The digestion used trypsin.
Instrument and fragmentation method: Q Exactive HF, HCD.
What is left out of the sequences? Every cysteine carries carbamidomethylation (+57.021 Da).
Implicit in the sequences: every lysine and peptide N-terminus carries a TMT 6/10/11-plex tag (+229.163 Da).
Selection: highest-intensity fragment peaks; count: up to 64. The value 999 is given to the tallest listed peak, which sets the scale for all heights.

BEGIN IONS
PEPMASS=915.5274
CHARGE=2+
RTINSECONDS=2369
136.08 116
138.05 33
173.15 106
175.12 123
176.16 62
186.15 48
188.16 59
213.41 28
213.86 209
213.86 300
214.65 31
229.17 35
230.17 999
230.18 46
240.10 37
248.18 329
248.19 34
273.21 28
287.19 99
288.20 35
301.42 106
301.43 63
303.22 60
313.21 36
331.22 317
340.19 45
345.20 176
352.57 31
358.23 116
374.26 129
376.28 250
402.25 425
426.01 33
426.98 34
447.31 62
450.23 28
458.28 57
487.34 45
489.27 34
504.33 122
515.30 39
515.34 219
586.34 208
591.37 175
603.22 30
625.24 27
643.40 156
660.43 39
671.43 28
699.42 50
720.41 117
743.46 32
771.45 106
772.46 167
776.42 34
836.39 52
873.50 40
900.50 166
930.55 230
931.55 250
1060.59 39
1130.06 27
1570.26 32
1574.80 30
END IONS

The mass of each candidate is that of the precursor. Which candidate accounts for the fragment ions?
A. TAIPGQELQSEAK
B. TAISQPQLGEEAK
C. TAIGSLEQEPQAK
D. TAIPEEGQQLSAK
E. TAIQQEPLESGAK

(E)
b and y ions matched in the spectrum: 5 for A, 5 for B, 6 for C, 5 for D and 12 for E.

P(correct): 0.99
Marked peaks: 230.17 [intact tag], 402.25 [b2], 331.22 [b1], 376.28 [y1], 931.55 [y7 M+1], 930.55 [y7], 515.34 [b3], 591.37 [y4], 900.50 [b6], 643.40 [b4], 374.26 [a2], 504.33 [y3], 720.41 [y5], 771.45 [b5], 447.31 [y2], 303.22 [a1], 340.19 [internal EPL], 487.34 [a3], 743.46 [a5]